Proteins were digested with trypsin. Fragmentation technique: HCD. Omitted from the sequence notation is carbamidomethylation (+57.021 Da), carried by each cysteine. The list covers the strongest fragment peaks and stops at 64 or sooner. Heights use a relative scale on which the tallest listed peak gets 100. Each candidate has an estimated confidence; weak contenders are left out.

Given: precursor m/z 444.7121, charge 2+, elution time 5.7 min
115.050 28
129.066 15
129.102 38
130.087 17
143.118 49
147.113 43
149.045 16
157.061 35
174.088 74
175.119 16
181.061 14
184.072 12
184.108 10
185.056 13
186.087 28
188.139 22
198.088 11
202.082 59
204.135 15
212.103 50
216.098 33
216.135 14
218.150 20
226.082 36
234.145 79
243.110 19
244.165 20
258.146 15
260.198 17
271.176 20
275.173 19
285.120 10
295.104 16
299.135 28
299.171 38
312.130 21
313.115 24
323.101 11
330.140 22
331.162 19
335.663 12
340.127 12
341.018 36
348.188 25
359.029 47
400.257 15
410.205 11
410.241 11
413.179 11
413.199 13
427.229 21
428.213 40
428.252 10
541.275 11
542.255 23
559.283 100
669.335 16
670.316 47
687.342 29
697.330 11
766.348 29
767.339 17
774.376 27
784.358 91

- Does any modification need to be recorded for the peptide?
  Negative.

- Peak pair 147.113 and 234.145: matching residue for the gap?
  Delta = 87.032; match: serine (S) (residue mass 87.032).

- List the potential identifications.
  #1 NSQNPNSK (confident, 99%)

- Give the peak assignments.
  129.102 (y1-H2O), 130.087 (y1-NH3), 147.113 (y1), 174.088 (a2), 184.072 (b2-H2O), 184.108 (internal NP-CO), 185.056 (b2-NH3), 198.088 (internal SQ-H2O), 202.082 (b2), 212.103 (internal NP), 216.098 (internal SQ), 216.135 (y2-H2O), 234.145 (y2), 243.110 (internal QN), 299.135 (internal PNS), 312.130 (b3-H2O), 313.115 (b3-NH3), 330.140 (b3), 331.162 (y3-NH3), 335.663 (y6-NH3++), 348.188 (y3), 413.179 (internal NPNS), 427.229 (y4-H2O), 428.213 (y4-NH3), 541.275 (y5-H2O), 542.255 (y5-NH3), 559.283 (y5), 669.335 (y6-H2O), 670.316 (y6-NH3), 687.342 (y6), 774.376 (y7)

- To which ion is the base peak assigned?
  Ion y5 is the peak at m/z 559.283: the last 5 residues (NPNSK), charge 1+.

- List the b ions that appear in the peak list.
  b2 and b3.

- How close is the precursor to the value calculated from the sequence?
  A theoretical m/z of 444.7121 puts the error at -0.1 ppm.